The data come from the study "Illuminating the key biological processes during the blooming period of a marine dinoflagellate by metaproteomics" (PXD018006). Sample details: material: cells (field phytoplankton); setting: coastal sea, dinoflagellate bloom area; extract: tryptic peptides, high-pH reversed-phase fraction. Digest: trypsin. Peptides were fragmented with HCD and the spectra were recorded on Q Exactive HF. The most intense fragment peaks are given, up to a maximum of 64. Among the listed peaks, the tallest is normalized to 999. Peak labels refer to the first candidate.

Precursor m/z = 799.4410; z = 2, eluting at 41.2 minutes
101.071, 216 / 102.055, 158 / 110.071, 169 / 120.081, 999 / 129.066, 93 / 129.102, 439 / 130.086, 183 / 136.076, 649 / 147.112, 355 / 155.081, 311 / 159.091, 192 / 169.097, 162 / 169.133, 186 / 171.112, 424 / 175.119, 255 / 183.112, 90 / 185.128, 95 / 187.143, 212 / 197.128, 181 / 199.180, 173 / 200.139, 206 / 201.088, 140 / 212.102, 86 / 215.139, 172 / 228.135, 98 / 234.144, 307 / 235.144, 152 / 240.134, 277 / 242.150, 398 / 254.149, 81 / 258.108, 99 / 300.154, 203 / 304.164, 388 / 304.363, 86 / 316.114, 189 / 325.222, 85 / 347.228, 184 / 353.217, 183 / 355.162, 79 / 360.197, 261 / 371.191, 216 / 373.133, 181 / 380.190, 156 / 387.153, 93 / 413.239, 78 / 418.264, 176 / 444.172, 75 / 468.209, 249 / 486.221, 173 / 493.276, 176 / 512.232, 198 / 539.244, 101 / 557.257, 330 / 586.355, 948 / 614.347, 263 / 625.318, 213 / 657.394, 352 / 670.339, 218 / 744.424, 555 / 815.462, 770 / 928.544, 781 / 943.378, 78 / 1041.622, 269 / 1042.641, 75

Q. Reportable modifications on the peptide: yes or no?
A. Negative.

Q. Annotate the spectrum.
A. 101.07 internal-GA-CO, 102.06 imm. E, 129.07 internal-GA, 129.10 y(1)-H2O, 130.09 y(1)-NH3, 147.11 y(1), 169.10 internal-AP, 171.11 b(2), 185.13 internal-AL, 201.09 internal-AE, 234.14 y(2), 240.13 internal-APA, 242.15 b(3), 258.11 internal-GAE, 300.15 internal-DAL, 316.11 internal-AED, 347.23 y(3), 353.22 internal-PAAL, 371.19 b(4), 373.13 internal-GAED, 387.15 internal-AEDA, 413.24 internal-DALL, 418.26 y(4), 468.21 b(5)-H2O, 486.22 b(5), 539.24 b(6)-H2O, 557.26 b(6), 586.36 y(6), 614.35 y(13)++, 657.39 y(7), 670.34 b(7), 744.42 y(8), 815.46 y(9), 928.54 y(10), 1041.62 y(11)

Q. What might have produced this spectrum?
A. LGAEDALLASAPAALSK
Reliability: near certain

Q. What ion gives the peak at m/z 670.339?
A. You are looking at b(7) at m/z 670.339, which corresponds to the first 7 residues (LGAEDAL), charge 1+.

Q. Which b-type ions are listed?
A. b2, b3, b4, b5, b6 and b7.

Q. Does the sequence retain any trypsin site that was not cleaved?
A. Zero.

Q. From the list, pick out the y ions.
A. y1, y2, y3, y4, y6, y7, y8, y9, y10, y11 and y13.